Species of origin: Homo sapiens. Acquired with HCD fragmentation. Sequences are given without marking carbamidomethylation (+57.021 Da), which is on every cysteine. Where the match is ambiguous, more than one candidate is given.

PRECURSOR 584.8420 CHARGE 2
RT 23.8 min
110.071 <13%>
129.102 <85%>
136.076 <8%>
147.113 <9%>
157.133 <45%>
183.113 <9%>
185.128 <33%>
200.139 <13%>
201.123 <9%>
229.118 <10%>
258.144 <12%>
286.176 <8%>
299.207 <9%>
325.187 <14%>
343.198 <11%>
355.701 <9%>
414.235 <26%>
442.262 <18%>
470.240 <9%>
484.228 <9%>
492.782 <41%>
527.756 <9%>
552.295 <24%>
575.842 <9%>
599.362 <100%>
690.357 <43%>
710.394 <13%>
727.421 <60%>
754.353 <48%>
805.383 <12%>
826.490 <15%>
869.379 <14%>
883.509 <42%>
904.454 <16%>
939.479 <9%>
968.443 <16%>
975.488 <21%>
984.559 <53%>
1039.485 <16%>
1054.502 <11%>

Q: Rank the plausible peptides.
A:
- ALTGVQPARQK (firm)

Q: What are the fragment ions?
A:
- 599.36: y5
- 129.10: y1-H2O
- 727.42: y6
- 984.56: y9
- 157.13: a2
- 883.51: y8
- 492.78: y9(2+)
- 185.13: b2
- 442.26: b5
- 826.49: y7
- 325.19: b4-H2O
- 710.39: y6-NH3
- 258.14: y2-NH3
- 343.20: b4
- 355.70: y6-NH3(2+)
- 575.84: precursor-H2O(2+)
- 147.11: y1
- 286.18: b3

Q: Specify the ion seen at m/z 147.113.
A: m/z 147.113 corresponds to y1, i.e. the last residue (K), charge 1+.

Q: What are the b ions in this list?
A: b2, b3, b4 and b5.

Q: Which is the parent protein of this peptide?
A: Ubiquitin carboxyl-terminal hydrolase 14 (USP14, P54578), residues 35 to 45.